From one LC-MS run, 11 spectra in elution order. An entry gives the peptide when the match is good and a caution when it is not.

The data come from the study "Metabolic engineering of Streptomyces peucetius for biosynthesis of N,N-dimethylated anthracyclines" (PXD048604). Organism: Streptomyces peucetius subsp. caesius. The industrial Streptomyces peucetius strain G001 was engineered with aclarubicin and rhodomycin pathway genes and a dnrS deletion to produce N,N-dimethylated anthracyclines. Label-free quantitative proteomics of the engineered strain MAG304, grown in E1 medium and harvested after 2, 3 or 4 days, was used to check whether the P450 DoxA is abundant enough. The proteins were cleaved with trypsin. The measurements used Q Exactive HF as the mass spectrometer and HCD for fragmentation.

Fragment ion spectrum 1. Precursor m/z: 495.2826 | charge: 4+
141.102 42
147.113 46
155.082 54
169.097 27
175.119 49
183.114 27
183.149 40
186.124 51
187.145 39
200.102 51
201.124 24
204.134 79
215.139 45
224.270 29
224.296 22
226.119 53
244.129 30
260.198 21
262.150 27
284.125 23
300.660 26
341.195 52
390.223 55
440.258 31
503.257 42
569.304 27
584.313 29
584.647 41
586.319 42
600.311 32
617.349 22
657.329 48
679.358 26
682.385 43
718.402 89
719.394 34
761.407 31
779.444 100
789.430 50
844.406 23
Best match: [+57.0215]-VKVDKSELDKPLEVHGK
P(correct): 0.60
Peaks accounted for:
147.113 y1
186.124 y2-H2O
204.134 y2
341.195 y3
390.223 y7²⁺
440.258 y4
569.304 y5
682.385 y6
761.407 b13-NH3²⁺
779.444 y7

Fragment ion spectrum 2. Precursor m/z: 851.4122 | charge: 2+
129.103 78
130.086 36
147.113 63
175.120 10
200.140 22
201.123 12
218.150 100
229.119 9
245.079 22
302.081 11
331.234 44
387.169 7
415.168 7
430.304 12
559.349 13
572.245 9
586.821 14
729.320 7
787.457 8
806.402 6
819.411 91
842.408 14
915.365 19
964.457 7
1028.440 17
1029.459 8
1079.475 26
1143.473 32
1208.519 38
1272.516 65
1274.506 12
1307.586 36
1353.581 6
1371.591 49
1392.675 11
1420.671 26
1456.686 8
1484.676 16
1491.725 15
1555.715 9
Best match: M[+15.9949]N[-17.0265]GIDRNDLDEVIAK
P(correct): 0.70
Peaks accounted for:
129.103 y1-H2O
130.086 y1-NH3
147.113 y1
200.140 y2-H2O
201.123 y2-NH3
218.150 y2
229.119 int(ID)
245.079 int(DE)
302.081 b3
331.234 y3
387.169 a4
415.168 b4
430.304 y4
559.349 y5
572.245 b10²⁺
586.821 y10²⁺
787.457 y7
819.411 p-CH4SO²⁺
842.408 p-H2O²⁺
915.365 b8
964.457 b9-CH4SO
1028.440 b9
1079.475 b10-CH4SO
1143.473 b10
1208.519 b11-CH4SO
1272.516 b11
1307.586 b12-CH4SO
1353.581 b12-H2O
1371.591 b12
1420.671 b13-CH4SO
1456.686 a13
1484.676 b13
1555.715 b14

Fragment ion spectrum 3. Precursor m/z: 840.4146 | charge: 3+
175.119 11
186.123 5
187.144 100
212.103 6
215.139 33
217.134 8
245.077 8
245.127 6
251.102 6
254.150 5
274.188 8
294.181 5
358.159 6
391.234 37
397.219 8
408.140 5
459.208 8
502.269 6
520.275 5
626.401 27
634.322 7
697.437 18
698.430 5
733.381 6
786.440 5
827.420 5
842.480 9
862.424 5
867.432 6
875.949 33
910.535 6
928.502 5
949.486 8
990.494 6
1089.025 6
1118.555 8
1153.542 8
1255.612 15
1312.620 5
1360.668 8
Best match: TLEDYFPNK[+57.0215]VHQQEVNEPFK
P(correct): 0.60
Competing matches: TLEDYFPNKVH[+57.0215]QQEVNEPFK (prob. 0.10)
Peaks accounted for, taking the likeliest candidate:
187.144 a2
212.103 int(PN)
215.139 b2
217.134 int(FP-CO)
245.077 int(ED)
245.127 int(FP)
294.181 y2
358.159 int(LED)
391.234 y3
397.219 int(PNK[+57.0215])
408.140 int(EDY)
459.208 b4
502.269 y4-H2O
520.275 y4
634.322 y5
733.381 y6
827.420 y13²⁺
862.424 y7
867.432 y14-NH3²⁺
875.949 y14²⁺
949.486 y15²⁺
990.494 y8
1118.555 y9
1255.612 y10

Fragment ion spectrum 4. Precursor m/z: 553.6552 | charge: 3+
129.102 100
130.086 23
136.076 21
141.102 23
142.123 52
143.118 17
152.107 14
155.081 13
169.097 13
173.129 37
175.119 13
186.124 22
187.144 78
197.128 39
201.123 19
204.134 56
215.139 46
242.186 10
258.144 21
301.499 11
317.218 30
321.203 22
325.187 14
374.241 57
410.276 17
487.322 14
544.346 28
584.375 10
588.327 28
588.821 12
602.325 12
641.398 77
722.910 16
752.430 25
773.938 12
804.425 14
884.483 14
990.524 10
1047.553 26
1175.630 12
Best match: none found

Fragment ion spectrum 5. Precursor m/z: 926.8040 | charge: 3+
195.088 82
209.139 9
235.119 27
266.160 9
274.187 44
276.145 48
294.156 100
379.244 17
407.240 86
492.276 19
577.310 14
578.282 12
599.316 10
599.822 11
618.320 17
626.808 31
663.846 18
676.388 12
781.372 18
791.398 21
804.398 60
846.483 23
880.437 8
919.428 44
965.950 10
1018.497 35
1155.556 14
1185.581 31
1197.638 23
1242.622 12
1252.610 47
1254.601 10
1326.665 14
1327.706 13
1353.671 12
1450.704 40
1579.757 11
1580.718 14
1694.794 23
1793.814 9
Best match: HGVLPQTLHVDEPSPHIDWDAGDIK picked at isotope +2
P(correct): 0.90
Molecular formula: C124H186N34O39 | Backbone bonds with an ion: 11 of 24
Peaks accounted for:
195.088 b2
235.119 int(PH)
266.160 a3
276.145 b3-H2O
294.156 b3
379.244 a4
407.240 b4
492.276 b9²⁺
577.310 int(PQTLH)
599.316 b11²⁺
599.822 b11²⁺ iso1
618.320 y6
663.846 b12²⁺
781.372 y14-H2O²⁺
804.398 y7
846.483 b8
919.428 y8
965.950 y17²⁺
1185.581 y21²⁺
1197.638 b11
1326.665 b12
1450.704 y13
1579.757 y14
1694.794 y15
1793.814 y16

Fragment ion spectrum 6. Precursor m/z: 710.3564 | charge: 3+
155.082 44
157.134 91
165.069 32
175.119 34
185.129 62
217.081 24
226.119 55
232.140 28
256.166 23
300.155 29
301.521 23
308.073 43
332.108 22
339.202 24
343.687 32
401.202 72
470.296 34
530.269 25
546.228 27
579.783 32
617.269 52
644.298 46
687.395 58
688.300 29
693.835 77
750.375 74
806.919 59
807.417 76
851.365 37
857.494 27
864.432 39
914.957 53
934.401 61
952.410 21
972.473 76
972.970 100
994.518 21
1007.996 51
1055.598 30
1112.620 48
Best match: LADTDLLVEIEDDRSGGPGR picked at isotope +1
P(correct): 0.99
Molecular formula: C88H146N26O35 | Backbone bonds with an ion: 13 of 19
Peaks accounted for:
155.082 int(GP)
157.134 a2
175.119 y1
185.129 b2
217.081 int(DT)
232.140 y2
300.155 b3
332.108 int(DTD)
343.687 y7²⁺
401.202 b4
530.269 y6
579.783 y11²⁺
644.298 y12²⁺
693.835 y13²⁺
750.375 y14²⁺
806.919 y15²⁺
807.417 y15²⁺ iso1
864.432 y16²⁺
914.957 y17²⁺
972.473 y18²⁺
972.970 y18²⁺ iso1
1007.996 y19²⁺

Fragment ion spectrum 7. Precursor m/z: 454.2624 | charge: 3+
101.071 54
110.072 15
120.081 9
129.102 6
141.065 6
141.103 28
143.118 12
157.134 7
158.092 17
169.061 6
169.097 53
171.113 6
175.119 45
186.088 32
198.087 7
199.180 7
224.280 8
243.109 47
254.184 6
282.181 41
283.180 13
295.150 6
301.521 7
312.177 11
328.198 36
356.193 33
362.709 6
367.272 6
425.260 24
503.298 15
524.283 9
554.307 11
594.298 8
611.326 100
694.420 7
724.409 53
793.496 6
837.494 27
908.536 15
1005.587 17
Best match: [+57.0215]-AGGIPALLGELHR
P(correct): 0.75
Peaks accounted for:
101.071 a1
110.072 immonium H
141.103 int(PA-CO)
143.118 int(GI-CO)
158.092 a2
169.097 int(PA)
171.113 int(GI)
175.119 y1
186.088 b2
243.109 b3
282.181 int(IPA)
295.150 y2-NH3
312.177 y2
328.198 a4
356.193 b4
362.709 y6²⁺
425.260 y3
503.298 y9²⁺
524.283 b6
554.307 y4
594.298 y5-NH3
611.326 y5
724.409 y6
837.494 y7
908.536 y8
1005.587 y9

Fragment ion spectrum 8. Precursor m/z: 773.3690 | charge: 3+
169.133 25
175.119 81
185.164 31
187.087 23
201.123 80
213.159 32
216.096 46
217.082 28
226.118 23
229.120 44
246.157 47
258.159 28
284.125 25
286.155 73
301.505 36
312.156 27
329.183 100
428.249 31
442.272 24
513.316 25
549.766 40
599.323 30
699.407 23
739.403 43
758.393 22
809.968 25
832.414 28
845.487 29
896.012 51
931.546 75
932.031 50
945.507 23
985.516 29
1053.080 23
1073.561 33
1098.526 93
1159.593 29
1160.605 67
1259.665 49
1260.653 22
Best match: DIDDLM[+15.9949]LGC[+57.0215]GLPGGEQGNNLGR picked at isotope +1
P(correct): 0.55
Peaks accounted for:
175.119 y1
201.123 a2
229.120 b2
549.766 y11²⁺
758.393 y7
1098.526 y11

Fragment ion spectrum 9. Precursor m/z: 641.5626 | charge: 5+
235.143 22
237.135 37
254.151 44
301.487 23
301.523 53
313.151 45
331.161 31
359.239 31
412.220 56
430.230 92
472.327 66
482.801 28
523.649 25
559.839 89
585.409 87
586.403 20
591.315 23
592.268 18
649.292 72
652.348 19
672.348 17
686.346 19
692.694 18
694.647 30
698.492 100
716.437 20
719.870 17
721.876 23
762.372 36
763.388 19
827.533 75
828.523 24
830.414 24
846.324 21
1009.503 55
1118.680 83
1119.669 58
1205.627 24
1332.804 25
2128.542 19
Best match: DSKVPGVLYGHGIDPVHVTLPGHELLLALR picked at isotope +1
P(correct): 0.90
Molecular formula: C147H236N40O40 | Backbone bonds with an ion: 13 of 29
Peaks accounted for:
237.135 int(VH)
254.151 int(VPG)
313.151 b3-H2O
331.161 b3
359.239 y3
412.220 b4-H2O
430.230 b4
472.327 y4
482.801 y8²⁺
523.649 y14³⁺
559.839 y10²⁺
585.409 y5
591.315 b17³⁺
698.492 y6
716.437 y13²⁺
719.870 b14²⁺
827.533 y7
1118.680 y10
1332.804 y12

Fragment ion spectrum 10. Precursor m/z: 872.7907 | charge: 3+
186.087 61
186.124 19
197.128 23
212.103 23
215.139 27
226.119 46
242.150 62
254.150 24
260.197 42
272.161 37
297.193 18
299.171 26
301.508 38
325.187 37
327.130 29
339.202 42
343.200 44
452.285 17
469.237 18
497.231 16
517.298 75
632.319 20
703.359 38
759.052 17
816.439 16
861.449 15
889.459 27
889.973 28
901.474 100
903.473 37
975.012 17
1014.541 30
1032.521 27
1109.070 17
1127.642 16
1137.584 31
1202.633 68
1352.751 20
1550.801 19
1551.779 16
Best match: AGLTPNDGLGGIYK[+57.0215]GLESLADGAEIK
P(correct): 0.40
Peaks accounted for:
197.128 int(LT-H2O)
212.103 int(PN)
215.139 int(LT)
242.150 b3
254.150 int(GLT-H2O)
260.197 y2
272.161 int(GLT)
325.187 b4-H2O
327.130 int(PND)
343.200 b4
517.298 y5
632.319 y6
703.359 y7
816.439 y8
889.459 y17²⁺
903.473 y9
1032.521 y10
1137.584 y22²⁺
1202.633 y12
1550.801 y14

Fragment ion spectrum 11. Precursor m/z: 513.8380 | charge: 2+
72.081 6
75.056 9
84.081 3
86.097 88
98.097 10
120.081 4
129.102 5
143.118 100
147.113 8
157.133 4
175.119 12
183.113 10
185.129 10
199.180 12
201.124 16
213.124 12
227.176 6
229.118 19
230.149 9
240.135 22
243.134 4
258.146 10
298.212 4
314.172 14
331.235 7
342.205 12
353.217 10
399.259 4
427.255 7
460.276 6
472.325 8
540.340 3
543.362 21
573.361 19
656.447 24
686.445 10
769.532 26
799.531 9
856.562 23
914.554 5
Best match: [+57.0215]-ISLLALLAR
P(correct): 0.85
Molecular formula: C47H87N13O12 | Backbone bonds with an ion: 6 of 8
Peaks accounted for:
86.097 immonium L/I
143.118 a1
157.133 int(LA-CO)
175.119 y1
183.113 int(SL-H2O)
185.129 int(LA)
199.180 int(LL-CO)
201.124 int(SL)
227.176 int(LL)
230.149 a2
240.135 b2-H2O
258.146 b2
298.212 int(LLA)
353.217 b3-H2O
472.325 y4
543.362 y5
656.447 y6
769.532 y7
856.562 y8